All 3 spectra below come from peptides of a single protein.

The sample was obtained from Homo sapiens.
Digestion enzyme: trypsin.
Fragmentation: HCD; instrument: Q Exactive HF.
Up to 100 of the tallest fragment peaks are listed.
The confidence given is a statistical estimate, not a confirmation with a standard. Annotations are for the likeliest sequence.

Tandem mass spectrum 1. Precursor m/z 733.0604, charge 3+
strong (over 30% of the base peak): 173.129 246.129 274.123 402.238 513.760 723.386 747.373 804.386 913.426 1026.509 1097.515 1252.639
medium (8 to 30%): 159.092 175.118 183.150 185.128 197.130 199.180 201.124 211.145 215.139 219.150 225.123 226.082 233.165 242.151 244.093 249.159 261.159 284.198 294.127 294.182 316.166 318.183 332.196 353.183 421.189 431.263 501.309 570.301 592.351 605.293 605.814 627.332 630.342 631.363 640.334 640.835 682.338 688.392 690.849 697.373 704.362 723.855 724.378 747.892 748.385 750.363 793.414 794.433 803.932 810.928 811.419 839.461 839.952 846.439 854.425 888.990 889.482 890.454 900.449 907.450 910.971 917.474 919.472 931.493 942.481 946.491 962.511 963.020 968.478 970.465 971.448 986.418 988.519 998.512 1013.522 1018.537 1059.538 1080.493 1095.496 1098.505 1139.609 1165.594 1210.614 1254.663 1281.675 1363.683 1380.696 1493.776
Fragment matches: 246.129 is a2+, 274.123 is b2+, 332.196 is y3+, 421.189 is b3+, 431.263 is y4+, 682.338 is y12-NH3++, 690.849 is y12++, 794.433 is y7+, 803.932 is y14++, 839.461 is y15++, 888.990 is y16++, 931.493 is y8+, 962.511 is y17++, 963.020 is y17++ iso1, 1018.537 is y9+, 1165.594 is y10+, 1252.639 is y11+, 1363.683 is y12-NH3+, 1380.696 is y12+, 1493.776 is y13+
ID: VC[Propionamide]FVALIQSFSHYSIVGQK
Assignment confidence: firm, 99%

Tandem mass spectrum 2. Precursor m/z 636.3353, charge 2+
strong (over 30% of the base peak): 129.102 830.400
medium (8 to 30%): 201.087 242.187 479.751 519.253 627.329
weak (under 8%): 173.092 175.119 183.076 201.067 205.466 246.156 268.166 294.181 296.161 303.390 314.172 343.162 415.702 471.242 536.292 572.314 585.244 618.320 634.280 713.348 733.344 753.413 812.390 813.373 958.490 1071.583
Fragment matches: 173.092 is a2+, 175.119 is y1+, 183.076 is b2-H2O+, 201.087 is b2+, 242.187 is internal LK, 246.156 is y2+, 296.161 is b3-H2O+, 314.172 is b3+, 415.702 is y8++, 471.242 is y9-NH3++, 479.751 is y9++, 519.253 is y5+, 536.292 is y10++, 627.329 is p-H2O++, 634.280 is y6+, 733.344 is y7+, 753.413 is b7+, 812.390 is y8-H2O+, 813.373 is y8-NH3+, 830.400 is y8+, 958.490 is y9+, 1071.583 is y10+
ID: EALKPVDSGEAR
Assignment confidence: firm, 99%

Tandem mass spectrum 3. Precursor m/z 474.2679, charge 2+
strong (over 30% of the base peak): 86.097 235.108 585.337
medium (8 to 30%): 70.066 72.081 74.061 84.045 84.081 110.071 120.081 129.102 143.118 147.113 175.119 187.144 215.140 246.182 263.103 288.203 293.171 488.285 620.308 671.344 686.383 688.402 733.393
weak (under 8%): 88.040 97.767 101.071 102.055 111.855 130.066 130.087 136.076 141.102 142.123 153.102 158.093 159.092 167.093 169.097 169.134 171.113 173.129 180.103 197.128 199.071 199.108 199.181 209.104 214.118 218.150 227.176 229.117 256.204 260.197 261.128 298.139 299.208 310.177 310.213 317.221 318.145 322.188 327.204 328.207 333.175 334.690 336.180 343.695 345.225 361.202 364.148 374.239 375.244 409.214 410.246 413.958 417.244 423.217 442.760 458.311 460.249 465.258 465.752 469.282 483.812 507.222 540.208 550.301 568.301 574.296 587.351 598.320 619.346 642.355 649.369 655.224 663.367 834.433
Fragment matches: 74.061 is imm. T, 84.081 is imm. K-NH3, 86.097 is imm. L/I, 88.040 is imm. D, 129.102 is y1-H2O+, 130.087 is y1-NH3+, 147.113 is y1+, 187.144 is a2+, 197.128 is b2-H2O+, 215.140 is b2+, 218.150 is y2+, 310.213 is b3-H2O+, 333.175 is y3+, 409.214 is y7-NH3++, 465.258 is p-H2O++, 465.752 is p-NH3++, 507.222 is y4+, 620.308 is y5+, 733.393 is y6+, 834.433 is y7+
ID: LTLLC[Propionamide]DAK
Assignment confidence: firm, 99%

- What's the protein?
  Elongator complex protein 6 (ELP6, Q0PNE2).

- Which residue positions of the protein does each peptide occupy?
  LTLLCDAK (21-28), VCFVALIQSFSHYSIVGQK (49-67), EALKPVDSGEAR (124-135).

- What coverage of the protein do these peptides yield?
  39 of its 266 residues (15%).